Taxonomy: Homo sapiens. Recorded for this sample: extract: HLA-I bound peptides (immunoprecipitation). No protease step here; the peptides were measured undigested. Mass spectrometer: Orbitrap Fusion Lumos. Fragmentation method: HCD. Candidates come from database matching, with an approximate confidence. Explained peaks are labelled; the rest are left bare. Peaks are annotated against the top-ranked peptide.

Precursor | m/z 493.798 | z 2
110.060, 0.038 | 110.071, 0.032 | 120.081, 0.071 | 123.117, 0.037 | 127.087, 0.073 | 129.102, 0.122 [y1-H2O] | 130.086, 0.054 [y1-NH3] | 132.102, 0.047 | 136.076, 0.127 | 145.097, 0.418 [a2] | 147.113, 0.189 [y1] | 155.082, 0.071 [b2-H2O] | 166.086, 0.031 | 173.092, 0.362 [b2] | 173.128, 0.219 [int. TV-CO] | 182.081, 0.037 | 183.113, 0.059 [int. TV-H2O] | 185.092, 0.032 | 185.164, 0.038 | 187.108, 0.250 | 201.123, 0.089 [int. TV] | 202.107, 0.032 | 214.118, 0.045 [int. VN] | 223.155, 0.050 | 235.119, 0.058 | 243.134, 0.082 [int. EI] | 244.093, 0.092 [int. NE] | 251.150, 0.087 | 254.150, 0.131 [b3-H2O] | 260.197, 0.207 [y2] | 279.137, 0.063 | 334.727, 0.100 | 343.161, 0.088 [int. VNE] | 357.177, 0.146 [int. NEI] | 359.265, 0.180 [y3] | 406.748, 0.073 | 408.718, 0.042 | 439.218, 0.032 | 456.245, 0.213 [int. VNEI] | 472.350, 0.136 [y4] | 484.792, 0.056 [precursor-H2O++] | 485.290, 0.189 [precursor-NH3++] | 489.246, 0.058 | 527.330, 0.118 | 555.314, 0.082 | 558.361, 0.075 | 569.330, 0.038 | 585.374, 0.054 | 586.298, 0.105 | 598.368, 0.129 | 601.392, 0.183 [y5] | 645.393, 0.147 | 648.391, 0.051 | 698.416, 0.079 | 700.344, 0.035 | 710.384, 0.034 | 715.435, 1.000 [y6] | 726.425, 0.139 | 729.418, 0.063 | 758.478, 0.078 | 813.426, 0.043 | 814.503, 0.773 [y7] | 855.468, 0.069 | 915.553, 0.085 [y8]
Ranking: {"ATVNEIVLK": "99%"}
Modified residues: none
Elemental formula: C44H79N11O14
Bonds covered: 8 of 8
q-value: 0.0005
Source protein: Target of rapamycin complex 2 subunit MAPKAP1 (MAPKAP1, Q9BPZ7)
Location: 473-481
Order not fixed by the main ion series: none